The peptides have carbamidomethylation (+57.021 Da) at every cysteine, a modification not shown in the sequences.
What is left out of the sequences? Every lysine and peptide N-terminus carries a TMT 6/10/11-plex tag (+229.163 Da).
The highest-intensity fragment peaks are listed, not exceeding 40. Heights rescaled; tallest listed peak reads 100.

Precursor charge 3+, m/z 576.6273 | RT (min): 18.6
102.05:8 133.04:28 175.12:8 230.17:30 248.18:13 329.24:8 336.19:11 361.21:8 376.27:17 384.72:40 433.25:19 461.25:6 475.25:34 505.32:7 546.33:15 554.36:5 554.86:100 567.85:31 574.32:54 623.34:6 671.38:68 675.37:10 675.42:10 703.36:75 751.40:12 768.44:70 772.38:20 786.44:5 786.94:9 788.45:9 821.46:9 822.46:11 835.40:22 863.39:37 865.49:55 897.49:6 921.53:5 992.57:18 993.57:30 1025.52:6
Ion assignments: {"175.12": "y1", "461.25": "y4", "671.38": "y6", "336.19": "y6(2+)", "768.44": "y7", "384.72": "y7(2+)", "865.49": "y8", "433.25": "y8(2+)", "1025.52": "y9", "361.21": "b1", "475.25": "b2", "574.32": "b3", "703.36": "b4", "863.39": "b5", "751.40": "y7-17", "546.33": "a3", "675.37": "a4", "835.40": "a5", "102.05": "immonium E", "133.04": "immonium C(cam)", "230.17": "intact tag"}
Call: MNVECPPPLTNAR (99%)
Modifications: only the fixed ones
Bonds covered: 9 of 12
Organism: Chaetomium thermophilum
Precursor neutral mass: 1726.860 Da
Order not shown by the fragments: P8-L9, T10-A12

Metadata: Sample source (organism): Thermochaetoides thermophila. The sample: strain: CGMCC 3.17990; material: mycelium; medium: CCM medium; time: 3 days growth; temperature: 30, 50 and 55 °C mixed in one TMT set; fraction: 7. The proteins had been digested by trypsin. Run on Q Exactive Plus, fragmented with HCD.